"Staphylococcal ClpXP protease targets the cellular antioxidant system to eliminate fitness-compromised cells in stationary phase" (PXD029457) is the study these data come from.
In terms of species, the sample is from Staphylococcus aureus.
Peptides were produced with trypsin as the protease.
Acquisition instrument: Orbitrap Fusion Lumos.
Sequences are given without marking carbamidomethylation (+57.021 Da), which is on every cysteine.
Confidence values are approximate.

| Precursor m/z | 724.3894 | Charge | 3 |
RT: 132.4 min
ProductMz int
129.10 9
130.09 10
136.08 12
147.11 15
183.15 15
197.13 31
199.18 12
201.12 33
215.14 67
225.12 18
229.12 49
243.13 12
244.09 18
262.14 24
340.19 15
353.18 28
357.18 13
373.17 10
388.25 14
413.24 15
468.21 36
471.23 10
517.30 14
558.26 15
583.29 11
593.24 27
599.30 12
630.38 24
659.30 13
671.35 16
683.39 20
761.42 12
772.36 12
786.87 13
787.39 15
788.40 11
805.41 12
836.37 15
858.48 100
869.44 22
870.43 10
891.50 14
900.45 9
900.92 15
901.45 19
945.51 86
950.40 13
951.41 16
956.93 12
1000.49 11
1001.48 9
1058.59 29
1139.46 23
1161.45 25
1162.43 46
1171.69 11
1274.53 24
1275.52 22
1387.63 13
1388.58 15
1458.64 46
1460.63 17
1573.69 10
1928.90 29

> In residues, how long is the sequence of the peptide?
19 residues.

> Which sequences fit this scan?
VELPIEGMMLISPMLELQK
Probability correct: 99%

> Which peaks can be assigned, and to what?
| m/z | ion |
|---|---|
| 858.48 | y7 |
| 945.51 | y8 |
| 229.12 | b2 |
| 201.12 | a2 |
| 1058.59 | y9 |
| 630.38 | y5 |
| 869.44 | b8 |
| 147.11 | y1 |
| 340.19 | internal-ELP |
| 388.25 | y3 |
| 517.30 | y4 |
| 761.42 | y6 |
| 1000.49 | b9 |
| 471.23 | internal-PMLE |
| 130.09 | y1-NH3 |
| 129.10 | y1-H2O |

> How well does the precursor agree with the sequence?
The theoretical value, m/z 724.3890, yields a relative error of +0.6 ppm.

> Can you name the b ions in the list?
b2, b8 and b9.